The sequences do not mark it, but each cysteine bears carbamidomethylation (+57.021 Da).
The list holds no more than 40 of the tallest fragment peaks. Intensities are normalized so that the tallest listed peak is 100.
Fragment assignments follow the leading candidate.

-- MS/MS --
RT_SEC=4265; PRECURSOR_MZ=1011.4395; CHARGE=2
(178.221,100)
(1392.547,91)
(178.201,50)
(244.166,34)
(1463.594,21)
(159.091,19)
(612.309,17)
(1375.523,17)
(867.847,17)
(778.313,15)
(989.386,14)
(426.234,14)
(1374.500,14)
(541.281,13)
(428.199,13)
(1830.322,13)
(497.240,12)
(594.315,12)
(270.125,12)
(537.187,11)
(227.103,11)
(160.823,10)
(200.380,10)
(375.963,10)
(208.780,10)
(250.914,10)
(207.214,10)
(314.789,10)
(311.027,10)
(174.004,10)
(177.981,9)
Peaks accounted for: 778.313 y6+; 1392.547 y11+; 1463.594 y12+; 989.386 y8-NH3+; 1375.523 y11-NH3+; 428.199 b4-H2O+; 541.281 b5-H2O+; 612.309 b6-H2O+; 159.091 imm W
What it could be:
* GTWTLAPECVENNENCK | low, 60%

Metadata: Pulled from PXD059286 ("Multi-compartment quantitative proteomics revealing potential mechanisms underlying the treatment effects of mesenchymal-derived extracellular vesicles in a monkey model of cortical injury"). The sample was sourced from Macaca mulatta. The proteins were cleaved with trypsin. Fragment spectra were generated by HCD and measured on Orbitrap Fusion Lumos.